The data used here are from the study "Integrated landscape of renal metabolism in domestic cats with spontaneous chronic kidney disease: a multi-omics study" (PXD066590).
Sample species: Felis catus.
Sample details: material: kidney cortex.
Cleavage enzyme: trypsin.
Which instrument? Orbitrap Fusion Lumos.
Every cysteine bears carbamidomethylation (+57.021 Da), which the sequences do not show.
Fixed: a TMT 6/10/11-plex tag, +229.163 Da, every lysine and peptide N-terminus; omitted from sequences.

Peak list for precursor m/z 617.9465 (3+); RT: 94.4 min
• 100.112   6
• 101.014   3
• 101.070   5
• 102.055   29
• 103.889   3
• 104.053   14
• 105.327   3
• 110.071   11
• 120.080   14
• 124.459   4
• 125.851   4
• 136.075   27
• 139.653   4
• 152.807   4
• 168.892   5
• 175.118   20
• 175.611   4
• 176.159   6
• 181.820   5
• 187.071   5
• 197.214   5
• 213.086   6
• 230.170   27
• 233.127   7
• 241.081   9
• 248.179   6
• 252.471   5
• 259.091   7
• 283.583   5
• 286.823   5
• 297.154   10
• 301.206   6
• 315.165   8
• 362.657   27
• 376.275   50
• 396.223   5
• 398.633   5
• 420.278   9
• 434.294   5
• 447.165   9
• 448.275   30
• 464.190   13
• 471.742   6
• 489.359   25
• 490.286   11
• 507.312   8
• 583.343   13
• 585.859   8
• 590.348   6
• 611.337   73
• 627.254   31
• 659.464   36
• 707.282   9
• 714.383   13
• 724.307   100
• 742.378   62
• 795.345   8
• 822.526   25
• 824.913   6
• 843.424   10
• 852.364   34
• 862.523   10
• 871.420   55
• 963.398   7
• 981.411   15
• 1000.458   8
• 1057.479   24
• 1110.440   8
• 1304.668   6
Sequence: AFYMEEGAPYCER (confident, 99%)
PTMs: only the fixed ones | Theoretical neutral mass: 1850.8170 Da | Mass error: +0.3 ppm | Intensity explained: 68% | Cleavages seen: 11 of 12 | Source protein: PDZ and LIM domain protein 7 (PDLIM7, A0ABI7Y8F4) | Species: Felis catus | Measured neutral mass: 1850.818 Da
Annotation:
imm. E: 102.055
imm. M: 104.053
imm. F: 120.080
imm. Y: 136.075
y1+: 175.118
internal-EG: 187.071
cleaved tag: 230.170
internal-EE-H2O: 241.081
internal-EE: 259.091
b1+: 301.206
y5++: 362.657
a2+: 420.278
y3-NH3+: 447.165
b2+: 448.275
y3+: 464.190
a3+: 583.343
b3+: 611.337
y4+: 627.254
y5-NH3+: 707.282
a4+: 714.383
y5+: 724.307
b4+: 742.378
y6+: 795.345
a5+: 843.424
y7+: 852.364
b5+: 871.420
y8-H2O+: 963.398
y8+: 981.411
b6+: 1000.458
b7+: 1057.479
y9+: 1110.440